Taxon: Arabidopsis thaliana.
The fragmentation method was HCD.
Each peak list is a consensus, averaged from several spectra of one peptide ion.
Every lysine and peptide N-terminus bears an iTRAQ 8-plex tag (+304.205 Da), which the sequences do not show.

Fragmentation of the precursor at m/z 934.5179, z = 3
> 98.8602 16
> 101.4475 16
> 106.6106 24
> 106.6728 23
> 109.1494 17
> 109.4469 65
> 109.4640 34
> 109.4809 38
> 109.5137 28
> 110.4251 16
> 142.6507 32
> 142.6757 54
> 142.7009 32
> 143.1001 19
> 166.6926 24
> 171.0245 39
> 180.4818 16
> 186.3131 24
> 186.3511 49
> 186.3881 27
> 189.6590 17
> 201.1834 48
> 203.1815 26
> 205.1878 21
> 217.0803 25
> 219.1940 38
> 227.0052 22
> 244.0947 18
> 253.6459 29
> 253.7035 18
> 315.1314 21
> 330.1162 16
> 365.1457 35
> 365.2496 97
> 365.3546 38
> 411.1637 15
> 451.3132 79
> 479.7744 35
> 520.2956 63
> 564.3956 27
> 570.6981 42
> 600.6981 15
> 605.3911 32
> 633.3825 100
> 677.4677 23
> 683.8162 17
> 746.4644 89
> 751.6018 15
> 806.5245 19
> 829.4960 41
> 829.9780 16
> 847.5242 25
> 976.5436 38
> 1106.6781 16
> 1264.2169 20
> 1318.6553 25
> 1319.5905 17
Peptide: SAGILTESEGSFVNEAVELLK, strong, 90%
PTMs: only the fixed ones
Molecular formula: C110[13C]14H205N29[15N]2O41
Intensity explained: 32%
Cleavages seen: 9 of 20
Organism: Arabidopsis thaliana
Ion assignments: 315.13 is internal NEA, 451.31 is y1, 520.30 is b3, 564.40 is y2, 605.39 is a4, 633.38 is b4, 677.47 is y3, 746.46 is b5, 806.52 is y4, 829.50 is b6-H2O, 847.52 is b6, 976.54 is b7, 1318.66 is b11-H2O